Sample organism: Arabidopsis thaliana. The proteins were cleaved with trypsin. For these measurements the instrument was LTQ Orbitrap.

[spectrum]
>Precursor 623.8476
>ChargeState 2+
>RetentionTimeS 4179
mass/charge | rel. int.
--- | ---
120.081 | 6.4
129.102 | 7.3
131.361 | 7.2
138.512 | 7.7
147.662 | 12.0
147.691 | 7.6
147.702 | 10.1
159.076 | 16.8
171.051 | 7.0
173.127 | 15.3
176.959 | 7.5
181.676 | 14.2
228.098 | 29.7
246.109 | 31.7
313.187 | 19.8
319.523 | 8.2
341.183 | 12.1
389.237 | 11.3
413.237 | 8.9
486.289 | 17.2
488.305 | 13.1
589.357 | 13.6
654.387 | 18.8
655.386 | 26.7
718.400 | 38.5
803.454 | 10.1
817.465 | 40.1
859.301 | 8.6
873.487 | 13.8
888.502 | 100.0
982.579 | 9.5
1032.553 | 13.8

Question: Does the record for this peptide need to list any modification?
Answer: Modifications to report: none.

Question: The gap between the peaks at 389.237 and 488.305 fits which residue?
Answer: Gap: 99.068 | Match: valine (V) | Residue mass: 99.068

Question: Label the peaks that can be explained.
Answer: 389.237 is y3; 488.305 is y4; 589.357 is y5; 718.400 is y6; 817.465 is y7; 888.502 is y8; 159.076 is b2; 246.109 is b3; 129.102 is y1-H2O; 228.098 is b3-H2O; 341.183 is b4-H2O; 413.237 is int IAVE

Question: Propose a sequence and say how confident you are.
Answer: TGSIAVETVELK
Probability correct: 0.99

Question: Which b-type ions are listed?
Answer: b2 and b3.

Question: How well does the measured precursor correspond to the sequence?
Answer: Against the calculated m/z of 623.8481, the error is -0.8 ppm.

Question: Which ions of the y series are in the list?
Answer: y3, y4, y5, y6, y7 and y8.